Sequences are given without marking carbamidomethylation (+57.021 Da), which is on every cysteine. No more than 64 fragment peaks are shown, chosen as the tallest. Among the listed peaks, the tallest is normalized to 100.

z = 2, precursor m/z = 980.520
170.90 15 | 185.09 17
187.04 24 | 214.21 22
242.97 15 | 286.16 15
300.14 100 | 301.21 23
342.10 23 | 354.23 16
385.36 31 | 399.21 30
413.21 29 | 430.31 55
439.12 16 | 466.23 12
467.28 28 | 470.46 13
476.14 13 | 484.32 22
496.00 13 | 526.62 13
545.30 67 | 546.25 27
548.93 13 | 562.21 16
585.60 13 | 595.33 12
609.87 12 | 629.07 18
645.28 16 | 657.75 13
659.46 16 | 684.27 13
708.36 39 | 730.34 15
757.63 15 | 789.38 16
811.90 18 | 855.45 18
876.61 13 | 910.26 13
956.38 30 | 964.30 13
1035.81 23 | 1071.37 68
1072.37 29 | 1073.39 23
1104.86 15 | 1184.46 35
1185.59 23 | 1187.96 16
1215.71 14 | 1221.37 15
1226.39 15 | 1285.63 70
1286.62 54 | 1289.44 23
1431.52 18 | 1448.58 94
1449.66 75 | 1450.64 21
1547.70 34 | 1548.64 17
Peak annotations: 300.14 [b3+]; 413.21 [b4+]; 430.31 [y4+]; 484.32 [a5+]; 545.30 [y5+]; 546.25 [y5+ iso1]; 708.36 [y6+]; 855.45 [y7+]; 956.38 [y8+]; 1071.37 [y9+]; 1072.37 [y9+ iso1]; 1184.46 [y10+]; 1185.59 [y10+ iso1]; 1285.63 [y11+]; 1286.62 [y11+ iso1]; 1448.58 [y12+]; 1449.66 [y12+ iso1]; 1547.70 [y13+]; 1548.64 [y13+ iso1]
Peptide candidates: {"IGELVYTIDTFYDGLIK": 0.99}
Mods: none | Molecular formula: C93H142N18O28 | Theoretical neutral mass: 1959.0241 Da | Bonds covered: 11 of 16 | Protein match: V-type ATP synthase alpha chain (atpA, D6GT63) | Protein positions: 569-585 | Order not shown by the fragments: I1-E3, G14-K17

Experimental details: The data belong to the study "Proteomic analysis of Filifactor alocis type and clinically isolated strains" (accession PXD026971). Sample: Filifactor alocis. Plate-grown cells (FAA, anaerobic, 3 days) suspended in PBS, digested with PreOmics iST kit; nano-LC C18 (EASY-Spray) 110 min gradient, Orbitrap Fusion DDA, HCD ion trap MS/MS; pooled reference sample for Progenesis label-free quantification. Recorded for this sample: material: cells; medium: fastidious anaerobe agar; time: 3 days; extract: tryptic digest (PreOmics iST). The protease used was trypsin. The mass spectrometer used was Orbitrap Fusion, with HCD as the fragmentation method. Fragment tolerance: 0.5 m/z.